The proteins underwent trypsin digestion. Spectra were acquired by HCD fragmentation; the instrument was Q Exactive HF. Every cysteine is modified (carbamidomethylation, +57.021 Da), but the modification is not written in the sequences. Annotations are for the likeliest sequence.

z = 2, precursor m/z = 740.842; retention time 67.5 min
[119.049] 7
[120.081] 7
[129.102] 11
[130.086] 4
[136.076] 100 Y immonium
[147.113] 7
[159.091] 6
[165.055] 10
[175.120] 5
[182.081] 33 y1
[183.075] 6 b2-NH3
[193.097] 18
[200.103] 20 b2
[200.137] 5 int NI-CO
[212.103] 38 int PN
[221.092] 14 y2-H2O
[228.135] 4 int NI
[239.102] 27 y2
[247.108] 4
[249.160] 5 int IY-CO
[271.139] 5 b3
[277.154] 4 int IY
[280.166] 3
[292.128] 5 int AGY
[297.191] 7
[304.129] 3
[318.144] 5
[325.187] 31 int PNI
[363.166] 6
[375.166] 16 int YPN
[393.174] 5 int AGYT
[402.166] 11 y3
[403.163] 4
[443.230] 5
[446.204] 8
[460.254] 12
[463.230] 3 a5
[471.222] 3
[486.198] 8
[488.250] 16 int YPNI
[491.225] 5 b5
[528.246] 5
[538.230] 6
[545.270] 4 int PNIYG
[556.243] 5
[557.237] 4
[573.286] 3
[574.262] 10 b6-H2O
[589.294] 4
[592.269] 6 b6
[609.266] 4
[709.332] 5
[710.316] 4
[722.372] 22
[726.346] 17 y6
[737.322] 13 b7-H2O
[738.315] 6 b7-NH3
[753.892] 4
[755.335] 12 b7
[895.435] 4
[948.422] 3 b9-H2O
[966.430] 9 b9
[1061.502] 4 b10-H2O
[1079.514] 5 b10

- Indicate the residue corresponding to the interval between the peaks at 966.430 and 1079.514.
  A difference of 113.084 is observed; it matches leucine or isoleucine (L/I), residue mass 113.084.

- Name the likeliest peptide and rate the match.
  AQAGYTYPNIYGY
Chance of being right: 0.99
Runners-up: none close

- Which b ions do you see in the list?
  b2, b3, b5, b6, b7, b9 and b10.

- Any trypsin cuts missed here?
  Missed cleavages: none.